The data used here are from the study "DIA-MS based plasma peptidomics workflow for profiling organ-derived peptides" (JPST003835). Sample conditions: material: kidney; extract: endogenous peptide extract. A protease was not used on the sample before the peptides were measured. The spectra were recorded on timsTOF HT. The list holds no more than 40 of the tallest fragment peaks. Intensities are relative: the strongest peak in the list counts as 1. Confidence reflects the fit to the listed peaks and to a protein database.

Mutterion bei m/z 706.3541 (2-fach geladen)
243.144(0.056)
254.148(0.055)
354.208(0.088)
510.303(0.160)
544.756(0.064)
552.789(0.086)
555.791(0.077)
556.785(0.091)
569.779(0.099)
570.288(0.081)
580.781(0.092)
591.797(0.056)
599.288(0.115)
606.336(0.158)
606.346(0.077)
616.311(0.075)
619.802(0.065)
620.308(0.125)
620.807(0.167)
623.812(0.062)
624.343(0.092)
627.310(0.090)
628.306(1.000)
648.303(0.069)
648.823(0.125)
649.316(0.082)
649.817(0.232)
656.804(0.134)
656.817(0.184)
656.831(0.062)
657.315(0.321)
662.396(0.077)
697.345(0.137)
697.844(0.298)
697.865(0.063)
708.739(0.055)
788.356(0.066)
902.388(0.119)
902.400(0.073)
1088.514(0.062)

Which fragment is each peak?
243.14 [int. KN], 254.15 [b3], 510.30 [b6], 569.78 [b12²⁺], 599.29 [y6-NH3], 606.34 [b7-H2O], 616.31 [y6], 619.80 [y13-NH3²⁺], 620.31 [b13²⁺], 620.81 [b13²⁺ M+1], 624.34 [b7], 628.31 [y13²⁺], 648.30 [y14-NH3²⁺], 648.82 [b14²⁺], 656.82 [y14²⁺], 697.35 [precursor-H2O²⁺], 697.84 [precursor-NH3²⁺], 788.36 [y8], 902.40 [y9]

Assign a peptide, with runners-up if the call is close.
VGPAGKNGDRGETGP
ID confidence: 0.99
Other possibilities: none close